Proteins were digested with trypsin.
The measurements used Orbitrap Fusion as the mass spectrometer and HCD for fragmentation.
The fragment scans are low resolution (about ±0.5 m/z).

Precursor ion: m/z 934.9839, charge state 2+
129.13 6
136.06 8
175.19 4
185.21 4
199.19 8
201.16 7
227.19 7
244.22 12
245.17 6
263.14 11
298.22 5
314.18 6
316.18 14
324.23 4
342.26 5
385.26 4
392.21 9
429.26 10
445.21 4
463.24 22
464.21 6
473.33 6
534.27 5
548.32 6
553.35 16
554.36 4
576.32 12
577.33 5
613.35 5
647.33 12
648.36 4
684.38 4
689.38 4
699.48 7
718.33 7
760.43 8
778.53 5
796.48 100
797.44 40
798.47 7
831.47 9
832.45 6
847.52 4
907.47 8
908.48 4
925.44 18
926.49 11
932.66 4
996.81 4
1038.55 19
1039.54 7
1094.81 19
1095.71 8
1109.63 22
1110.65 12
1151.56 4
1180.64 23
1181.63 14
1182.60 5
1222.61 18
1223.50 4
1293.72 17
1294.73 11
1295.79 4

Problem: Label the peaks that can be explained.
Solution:
m/z 796.48: y7
m/z 797.44: y7 iso1
m/z 1180.64: y11
m/z 1109.63: y10
m/z 463.24: b4
m/z 1038.55: y9
m/z 925.44: y8
m/z 1293.72: y12
m/z 1181.63: y11 iso1
m/z 244.22: y2
m/z 647.33: y12²⁺
m/z 1110.65: y10 iso1
m/z 576.32: b5
m/z 263.14: b2
m/z 1294.73: y12 iso1
m/z 831.47: b8
m/z 392.21: b3
m/z 907.47: y8-H2O
m/z 760.43: b7
m/z 227.19: y2-NH3
m/z 699.48: y6
m/z 1039.54: y9 iso1
m/z 473.33: y4
m/z 548.32: a5
m/z 464.21: b4 iso1
m/z 129.13: y1-H2O
m/z 832.45: b8 iso1
m/z 778.53: y7-H2O
m/z 577.33: b5 iso1
m/z 689.38: b6
m/z 445.21: b4-H2O

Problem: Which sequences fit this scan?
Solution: FDEAILAALEPPETQPK - 0.99